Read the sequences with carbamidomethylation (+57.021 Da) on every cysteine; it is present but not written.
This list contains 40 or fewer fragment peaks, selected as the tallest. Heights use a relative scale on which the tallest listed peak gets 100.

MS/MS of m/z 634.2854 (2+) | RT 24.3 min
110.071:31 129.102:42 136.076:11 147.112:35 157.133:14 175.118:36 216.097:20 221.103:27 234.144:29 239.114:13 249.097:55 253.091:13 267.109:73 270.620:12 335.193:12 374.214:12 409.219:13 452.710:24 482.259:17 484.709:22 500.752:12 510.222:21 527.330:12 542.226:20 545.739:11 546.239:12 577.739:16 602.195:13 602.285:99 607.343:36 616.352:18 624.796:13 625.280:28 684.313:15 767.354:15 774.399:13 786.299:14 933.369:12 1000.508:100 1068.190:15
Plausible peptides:
1. LADHM(ox)SDFTSK - 0.99
PTMs: oxidation on M5; Formula: C53H82N14O20S; Calculated monoisotopic mass: 1266.5551 Da; Precursor mass error: +0.9 ppm; Share of listed intensity explained: 48%; Backbone bonds with an ion: 8 of 10; Observed mass: 1266.556 Da
Fragment matches: 147.112 [y1]; 234.144 [y2]; 335.193 [y3]; 482.259 [y4]; 684.313 [y6]; 484.709 [y8 2+]; 542.226 [y9 2+]; 577.739 [y10 2+]; 786.299 [b7]; 933.369 [b8]; 129.102 [y1-H2O]; 767.354 [y7-CH4SO]; 452.710 [y8-CH4SO 2+]; 510.222 [y9-CH4SO 2+]; 545.739 [y10-CH4SO 2+]; 157.133 [a2]; 602.285 [prec-CH4SO 2+]; 625.280 [prec-H2O 2+]; 110.071 [imm H]; 546.239 [y10-CH4SO 2+ M+1]

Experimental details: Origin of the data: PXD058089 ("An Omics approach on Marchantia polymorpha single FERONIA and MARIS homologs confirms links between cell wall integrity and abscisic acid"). organism=Marchantia polymorpha. The sample: run type: fraction series; material: thallus with rhizoids; pooled conditions: Tak-1, Tak-2, Mpfer-1, Mpmri-1; extract: strong cation exchange fractionation; fraction: SCX fraction 7. Proteins were cut into peptides with trypsin. Fragment spectra were generated by HCD and measured on Q Exactive Plus.